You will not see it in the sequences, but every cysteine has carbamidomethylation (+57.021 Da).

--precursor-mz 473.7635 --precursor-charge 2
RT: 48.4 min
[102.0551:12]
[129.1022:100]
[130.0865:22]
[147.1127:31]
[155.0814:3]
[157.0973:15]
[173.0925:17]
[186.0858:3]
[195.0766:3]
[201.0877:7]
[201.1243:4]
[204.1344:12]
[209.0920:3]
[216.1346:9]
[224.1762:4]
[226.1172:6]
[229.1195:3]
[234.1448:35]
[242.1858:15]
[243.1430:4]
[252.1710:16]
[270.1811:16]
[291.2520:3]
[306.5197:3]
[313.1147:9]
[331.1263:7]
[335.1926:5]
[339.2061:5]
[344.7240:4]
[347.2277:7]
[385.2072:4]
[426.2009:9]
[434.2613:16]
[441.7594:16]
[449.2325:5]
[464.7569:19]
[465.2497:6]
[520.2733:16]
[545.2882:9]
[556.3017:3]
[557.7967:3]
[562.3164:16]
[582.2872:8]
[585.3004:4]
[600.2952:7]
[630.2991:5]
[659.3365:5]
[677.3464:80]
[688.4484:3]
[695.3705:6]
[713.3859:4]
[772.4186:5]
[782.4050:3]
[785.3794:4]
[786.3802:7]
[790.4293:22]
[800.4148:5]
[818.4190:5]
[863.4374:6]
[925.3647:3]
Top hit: [Formyl]-KIDQSLSK
Est. probability: 0.90
Elemental formula: C40H71N11O15; Theoretical neutral mass: 945.5131 Da; Mass error: -0.7 ppm; Matched intensity: 73%; Bond coverage: 7 of 7; From protein: Small ribosomal subunit protein bS18m (RSM18, P40033); Protein's organism: Saccharomyces cerevisiae; Stretches of unproven order: none
Matched peaks: a1 = 129.1022, y1-NH3 = 130.0865, y1 = 147.1127, b1 = 157.0973, internal-SL = 201.1243, y2-H2O = 216.1346, internal-ID = 229.1195, y2 = 234.1448, a2 = 242.1858, b2-H2O = 252.1710, b2 = 270.1811, internal-DQS-H2O = 313.1147, internal-DQS = 331.1263, y3 = 347.2277, b3 = 385.2072, y4 = 434.2613, p-H2O^2 = 464.7569, p-NH3^2 = 465.2497, y5-NH3 = 545.2882, y5 = 562.3164, b5-H2O = 582.2872, b5 = 600.2952, y6-H2O = 659.3365, y6 = 677.3464, b6-H2O = 695.3705, b6 = 713.3859, y7-H2O = 772.4186, b7-H2O = 782.4050, y7 = 790.4293, b7 = 800.4148

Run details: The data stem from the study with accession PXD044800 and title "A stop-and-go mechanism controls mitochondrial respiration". Source species: Saccharomyces cerevisiae. Mitochondria solubilised in digitonin for blue-native PAGE slices, or in Laemmli buffer for SDS-PAGE sections; in-gel tryptic digestion; nano-LC C18 reversed phase; Orbitrap Exploris 480, positive mode, data-dependent HCD MS/MS, label-free. Conditions of this sample: material: mitochondria. Protein digestion was performed with trypsin. The mass spectrometer was Orbitrap Exploris 480.